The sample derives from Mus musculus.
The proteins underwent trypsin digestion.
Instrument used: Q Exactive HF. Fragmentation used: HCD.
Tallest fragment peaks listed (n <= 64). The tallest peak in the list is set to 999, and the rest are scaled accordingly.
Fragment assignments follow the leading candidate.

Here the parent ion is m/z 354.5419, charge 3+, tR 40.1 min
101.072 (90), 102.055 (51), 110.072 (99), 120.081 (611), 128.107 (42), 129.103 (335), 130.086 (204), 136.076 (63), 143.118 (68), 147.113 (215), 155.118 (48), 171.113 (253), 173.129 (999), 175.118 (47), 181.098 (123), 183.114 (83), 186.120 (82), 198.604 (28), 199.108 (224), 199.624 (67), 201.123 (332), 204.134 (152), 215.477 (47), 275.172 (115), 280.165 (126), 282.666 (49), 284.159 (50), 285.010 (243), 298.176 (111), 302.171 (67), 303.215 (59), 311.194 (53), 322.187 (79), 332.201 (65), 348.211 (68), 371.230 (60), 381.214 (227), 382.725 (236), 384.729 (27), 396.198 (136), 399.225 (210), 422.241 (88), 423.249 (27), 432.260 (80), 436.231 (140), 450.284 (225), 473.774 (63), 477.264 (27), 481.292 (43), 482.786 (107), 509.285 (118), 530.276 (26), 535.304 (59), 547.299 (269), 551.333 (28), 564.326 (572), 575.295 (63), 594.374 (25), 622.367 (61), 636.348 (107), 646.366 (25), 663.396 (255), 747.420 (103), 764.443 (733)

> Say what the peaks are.
120.081 immonium F; 129.103 y1-H2O; 130.086 y1-NH3; 147.113 y1; 171.113 a2; 173.129 TV-CO internal; 181.098 b2-H2O; 183.114 TV-H2O internal; 199.108 b2; 201.123 TV internal; 280.165 b3-H2O; 282.666 y4++; 284.159 TVT-H2O internal; 298.176 b3; 302.171 TVT internal; 303.215 y2; 332.201 y5++; 371.230 a4; 381.214 b4-H2O; 382.725 y6++; 399.225 b4; 423.249 y7-H2O++; 432.260 y7++; 450.284 y3; 473.774 y8-H2O++; 482.786 y8++; 547.299 y4-NH3; 564.326 y4; 646.366 y5-NH3; 663.396 y5; 747.420 y6-NH3; 764.443 y6

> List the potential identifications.
PTVTVNFRK
Assignment confidence: near certain, 99%

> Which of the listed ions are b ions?
b2, b3 and b4.

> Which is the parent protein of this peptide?
Eukaryotic translation initiation factor 4 gamma 1 (Eif4g1, Q6NZJ6), residues 837 to 845.